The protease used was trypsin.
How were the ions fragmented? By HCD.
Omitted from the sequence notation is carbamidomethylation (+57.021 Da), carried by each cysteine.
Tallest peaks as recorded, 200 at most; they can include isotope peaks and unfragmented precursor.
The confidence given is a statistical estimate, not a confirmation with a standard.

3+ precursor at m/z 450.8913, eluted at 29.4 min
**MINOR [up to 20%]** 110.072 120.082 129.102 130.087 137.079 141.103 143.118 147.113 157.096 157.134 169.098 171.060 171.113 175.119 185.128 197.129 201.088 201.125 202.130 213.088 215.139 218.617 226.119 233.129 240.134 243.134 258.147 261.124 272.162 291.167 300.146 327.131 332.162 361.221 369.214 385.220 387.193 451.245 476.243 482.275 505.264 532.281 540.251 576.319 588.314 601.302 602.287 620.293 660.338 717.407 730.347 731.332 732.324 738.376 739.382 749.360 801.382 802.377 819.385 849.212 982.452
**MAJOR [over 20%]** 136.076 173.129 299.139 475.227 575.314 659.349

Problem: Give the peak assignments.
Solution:
ion	m/z
y1-H2O	129.102
y1-NH3	130.087
Y immonium	136.076
Y immonium isotope	137.079
y1	147.113
a2	173.129
b2	201.125
b2 isotope	202.130
y2-H2O	258.147
b3	272.162
internal-APY	332.162
b4	369.214
y3-NH3	387.193
y4	505.264
b5	532.281
y9++	540.251
y5-H2O	602.287
y5	620.293
y6-H2O	730.347
y6-NH3	731.332
y7-H2O	801.382
y7	819.385
y8	982.452

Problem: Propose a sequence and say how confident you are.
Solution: SLAPYAQDTQEK
ID confidence: 0.99

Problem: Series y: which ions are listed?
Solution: y1, y4, y5, y7, y8 and y9.

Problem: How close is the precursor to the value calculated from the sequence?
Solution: theoretical_mz=450.8894; error=+4.3 ppm.